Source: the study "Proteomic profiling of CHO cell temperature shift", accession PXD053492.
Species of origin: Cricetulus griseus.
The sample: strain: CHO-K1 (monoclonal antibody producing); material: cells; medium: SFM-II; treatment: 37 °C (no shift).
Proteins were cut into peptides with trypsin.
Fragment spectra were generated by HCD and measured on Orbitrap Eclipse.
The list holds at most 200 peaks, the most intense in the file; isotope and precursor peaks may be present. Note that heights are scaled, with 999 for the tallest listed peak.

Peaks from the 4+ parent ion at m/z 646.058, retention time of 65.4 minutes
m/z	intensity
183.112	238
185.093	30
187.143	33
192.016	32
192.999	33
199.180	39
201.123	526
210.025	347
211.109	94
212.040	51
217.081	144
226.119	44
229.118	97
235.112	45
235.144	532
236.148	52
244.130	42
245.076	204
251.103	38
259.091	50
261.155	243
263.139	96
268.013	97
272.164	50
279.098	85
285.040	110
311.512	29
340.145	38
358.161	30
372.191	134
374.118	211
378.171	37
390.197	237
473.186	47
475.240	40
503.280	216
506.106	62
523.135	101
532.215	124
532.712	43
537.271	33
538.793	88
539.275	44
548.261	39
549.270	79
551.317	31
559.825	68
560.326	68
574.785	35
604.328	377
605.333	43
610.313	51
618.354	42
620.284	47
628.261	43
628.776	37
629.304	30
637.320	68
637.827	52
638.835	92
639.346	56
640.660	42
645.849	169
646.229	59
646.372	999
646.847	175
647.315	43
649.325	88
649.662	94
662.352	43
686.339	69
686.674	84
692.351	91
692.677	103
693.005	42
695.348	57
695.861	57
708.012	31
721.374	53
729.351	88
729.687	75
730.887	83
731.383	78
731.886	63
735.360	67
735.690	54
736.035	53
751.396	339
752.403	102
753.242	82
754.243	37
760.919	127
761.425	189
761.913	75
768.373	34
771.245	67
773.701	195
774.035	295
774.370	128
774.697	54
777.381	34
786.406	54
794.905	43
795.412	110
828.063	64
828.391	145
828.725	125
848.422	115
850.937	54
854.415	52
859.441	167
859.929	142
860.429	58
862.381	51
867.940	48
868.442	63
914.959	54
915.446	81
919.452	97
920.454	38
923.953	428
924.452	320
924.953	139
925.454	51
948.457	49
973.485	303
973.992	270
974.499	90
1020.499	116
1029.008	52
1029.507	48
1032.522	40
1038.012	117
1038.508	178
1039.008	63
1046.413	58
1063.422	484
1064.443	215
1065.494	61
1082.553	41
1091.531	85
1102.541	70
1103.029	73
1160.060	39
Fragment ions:
a(2)	235.14
a(2) isotope	236.15
b(2)	263.14
int. EEV	358.16
b(3)	378.17
int. DEEV	473.19
y(10)++	574.79
y(5)	620.28
y(11)++	638.84
y(17)+++	649.33
y(17)+++ isotope	649.66
y(18)+++	692.35
y(13)++	730.89
y(13)++ isotope	731.38
y(13)++ 2nd isotope	731.89
y(19)+++	735.36
y(19)+++ isotope	735.69
y(20)+++	773.70
y(20)+++ isotope	774.04
y(20)+++ 2nd isotope	774.37
y(14)-NH3++	786.41
y(14)++	794.91
y(21)+++	828.06
y(21)+++ isotope	828.39
y(21)+++ 2nd isotope	828.73
y(15)-NH3++	850.94
y(15)++	859.44
y(16)-H2O++	914.96
y(16)-NH3++	915.45
y(16)++	923.95
y(16)++ isotope	924.45
y(16)++ 2nd isotope	924.95
y(16)++ 3rd isotope	925.45
y(8)	948.46
y(17)++	973.49
y(17)++ isotope	973.99
y(17)++ 2nd isotope	974.50
y(18)-H2O++	1029.01
y(18)-H2O++ isotope	1029.51
y(18)++	1038.01
y(18)++ isotope	1038.51
y(18)++ 2nd isotope	1039.01
y(19)++	1102.54
y(20)++	1160.06
Shortlist:
1. VYDEEVEEQALKAEAEKSEQEK [99%]
Formula: C109H173N27O45
Explained intensity: 33%
Backbone bonds with an ion: 13 of 21
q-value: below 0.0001
Protein: WASH complex subunit 2 (Washc2, Q91Y25)
Residues: 98-119